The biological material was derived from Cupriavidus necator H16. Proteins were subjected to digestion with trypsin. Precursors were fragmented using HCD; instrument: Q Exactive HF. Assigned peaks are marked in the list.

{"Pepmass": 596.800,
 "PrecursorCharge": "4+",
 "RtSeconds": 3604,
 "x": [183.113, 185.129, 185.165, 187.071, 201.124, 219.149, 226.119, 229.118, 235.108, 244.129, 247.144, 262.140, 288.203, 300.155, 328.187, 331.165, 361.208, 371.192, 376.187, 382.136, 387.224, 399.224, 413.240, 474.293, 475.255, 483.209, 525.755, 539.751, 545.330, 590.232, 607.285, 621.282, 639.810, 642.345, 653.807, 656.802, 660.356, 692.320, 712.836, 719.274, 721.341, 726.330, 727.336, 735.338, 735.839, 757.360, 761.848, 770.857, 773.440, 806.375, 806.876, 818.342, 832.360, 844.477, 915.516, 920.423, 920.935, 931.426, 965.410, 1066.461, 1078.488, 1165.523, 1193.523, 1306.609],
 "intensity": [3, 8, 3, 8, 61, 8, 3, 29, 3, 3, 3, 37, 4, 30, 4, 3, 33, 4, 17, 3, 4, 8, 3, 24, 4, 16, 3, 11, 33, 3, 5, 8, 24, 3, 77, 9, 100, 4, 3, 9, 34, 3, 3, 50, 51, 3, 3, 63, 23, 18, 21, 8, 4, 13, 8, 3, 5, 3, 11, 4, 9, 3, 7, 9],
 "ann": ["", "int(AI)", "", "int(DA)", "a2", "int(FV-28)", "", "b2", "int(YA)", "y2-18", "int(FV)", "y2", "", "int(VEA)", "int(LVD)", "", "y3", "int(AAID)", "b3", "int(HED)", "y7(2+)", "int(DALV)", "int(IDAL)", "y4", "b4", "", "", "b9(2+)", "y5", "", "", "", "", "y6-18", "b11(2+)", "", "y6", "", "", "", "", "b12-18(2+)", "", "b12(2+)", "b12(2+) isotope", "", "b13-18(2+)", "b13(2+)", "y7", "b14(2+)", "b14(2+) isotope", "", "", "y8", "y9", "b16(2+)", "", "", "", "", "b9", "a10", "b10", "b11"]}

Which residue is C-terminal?
That is lysine (K).

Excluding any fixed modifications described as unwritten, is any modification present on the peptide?
Negative.

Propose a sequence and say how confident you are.
DIFVEAHHEDLYAAIDALVDK (very strong)